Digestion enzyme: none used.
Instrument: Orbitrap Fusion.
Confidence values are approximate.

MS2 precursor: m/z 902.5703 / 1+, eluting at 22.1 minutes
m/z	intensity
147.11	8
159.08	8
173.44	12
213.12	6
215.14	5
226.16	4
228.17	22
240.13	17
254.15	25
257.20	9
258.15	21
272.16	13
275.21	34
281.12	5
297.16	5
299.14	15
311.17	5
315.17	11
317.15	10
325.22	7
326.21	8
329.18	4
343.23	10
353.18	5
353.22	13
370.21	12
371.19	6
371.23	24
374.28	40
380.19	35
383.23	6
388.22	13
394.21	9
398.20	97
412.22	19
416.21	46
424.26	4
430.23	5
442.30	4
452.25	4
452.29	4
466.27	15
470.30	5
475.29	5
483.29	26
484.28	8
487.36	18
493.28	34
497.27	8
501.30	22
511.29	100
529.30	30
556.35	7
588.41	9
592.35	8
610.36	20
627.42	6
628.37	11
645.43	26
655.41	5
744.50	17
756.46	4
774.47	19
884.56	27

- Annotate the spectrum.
  y1	147.11
b2	159.08
int(TI)	215.14
int(VK)	228.17
int(GTI-18)	254.15
y2-18	257.20
b3	258.15
int(GTI)	272.16
y2	275.21
b4-18	297.16
b4	315.17
int(AVGT)	329.18
int(VGTI)	371.23
y3	374.28
a5	388.22
b5-18	398.20
b5	416.21
int(TIVK)	442.30
y4	487.36
a6	501.30
b6-18	511.29
b6	529.30
y5	588.41
b7-18	610.36
y6-18	627.42
b7	628.37
y6	645.43
y7	744.50
b8	756.46
parent-18	884.56

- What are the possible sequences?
  SAVGTIVKK
Conf.: high

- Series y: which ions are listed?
  y1, y2, y3, y4, y5, y6 and y7.

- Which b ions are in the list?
  b2, b3, b4, b5, b6, b7 and b8.